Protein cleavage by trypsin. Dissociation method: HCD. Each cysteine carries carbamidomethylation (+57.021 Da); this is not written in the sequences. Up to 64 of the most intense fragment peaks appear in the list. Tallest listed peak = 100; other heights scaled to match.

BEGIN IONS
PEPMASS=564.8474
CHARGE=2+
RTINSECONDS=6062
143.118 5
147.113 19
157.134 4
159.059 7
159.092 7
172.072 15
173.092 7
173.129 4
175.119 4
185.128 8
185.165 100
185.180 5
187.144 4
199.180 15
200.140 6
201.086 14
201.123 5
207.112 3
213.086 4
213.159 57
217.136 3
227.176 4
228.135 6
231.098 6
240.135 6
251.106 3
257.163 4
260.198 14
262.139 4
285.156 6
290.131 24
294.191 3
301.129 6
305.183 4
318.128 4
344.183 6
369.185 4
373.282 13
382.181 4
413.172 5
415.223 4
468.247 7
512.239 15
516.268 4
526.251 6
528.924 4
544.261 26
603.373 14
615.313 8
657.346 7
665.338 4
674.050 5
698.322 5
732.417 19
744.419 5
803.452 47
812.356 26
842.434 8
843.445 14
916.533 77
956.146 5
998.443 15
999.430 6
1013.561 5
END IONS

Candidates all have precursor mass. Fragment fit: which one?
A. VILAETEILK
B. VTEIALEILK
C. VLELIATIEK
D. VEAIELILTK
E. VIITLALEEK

Option A: VILAETEILK. b and y ions with a match: 8 for A, 4 for B, 3 for C, 1 for D and 4 for E.

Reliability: 99%
Matched peaks: 147.11 y_1, 260.20 y_2, 373.28 y_3, 603.37 y_5, 732.42 y_6, 803.45 y_7, 916.53 y_8, 213.16 b_2, 185.17 a_2, 157.13 int. LA-CO, 173.09 int. AE-CO, 185.13 int. LA, 199.18 int. IL-CO, 201.09 int. AE, 213.09 int. ET-H2O, 227.18 int. IL, 231.10 int. ET, 344.18 int. TEI